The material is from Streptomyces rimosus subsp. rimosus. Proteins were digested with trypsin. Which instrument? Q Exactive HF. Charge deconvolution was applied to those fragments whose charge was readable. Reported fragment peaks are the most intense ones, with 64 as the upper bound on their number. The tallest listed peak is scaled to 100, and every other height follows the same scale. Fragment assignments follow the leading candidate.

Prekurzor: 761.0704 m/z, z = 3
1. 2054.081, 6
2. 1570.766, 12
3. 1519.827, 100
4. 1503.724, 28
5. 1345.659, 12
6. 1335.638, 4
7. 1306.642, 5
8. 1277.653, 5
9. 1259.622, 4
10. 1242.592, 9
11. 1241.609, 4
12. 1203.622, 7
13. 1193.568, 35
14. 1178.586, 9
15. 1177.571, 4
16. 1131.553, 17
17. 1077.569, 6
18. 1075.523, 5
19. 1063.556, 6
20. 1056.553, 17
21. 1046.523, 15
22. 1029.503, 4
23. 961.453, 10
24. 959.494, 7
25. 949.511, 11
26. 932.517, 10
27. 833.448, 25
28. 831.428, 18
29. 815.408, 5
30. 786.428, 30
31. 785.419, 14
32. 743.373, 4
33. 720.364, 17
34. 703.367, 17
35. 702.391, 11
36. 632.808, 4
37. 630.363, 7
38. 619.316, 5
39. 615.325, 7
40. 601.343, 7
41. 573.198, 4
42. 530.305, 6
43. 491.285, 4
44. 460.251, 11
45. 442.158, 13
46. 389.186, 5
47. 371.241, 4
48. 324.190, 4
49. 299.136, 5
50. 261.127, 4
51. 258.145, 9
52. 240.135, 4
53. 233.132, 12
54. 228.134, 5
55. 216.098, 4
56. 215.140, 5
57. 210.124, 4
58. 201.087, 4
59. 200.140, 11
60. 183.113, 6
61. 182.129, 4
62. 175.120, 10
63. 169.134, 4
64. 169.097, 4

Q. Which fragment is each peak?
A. 175.120: y1, 200.140: a2, 210.124: b2-18, 228.134: b2, 240.135: internal APA, 324.190: b3-17, 530.305: y4, 601.343: y5, 702.391: y6, 831.428: y7, 959.494: y8, 1029.503: y9-17, 1046.523: y9, 1177.571: y10, 1345.659: y12, 1570.766: y15, 2054.081: y19

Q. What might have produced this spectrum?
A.
* QVLLEKPGAPAMSQETAQQVR, 0.99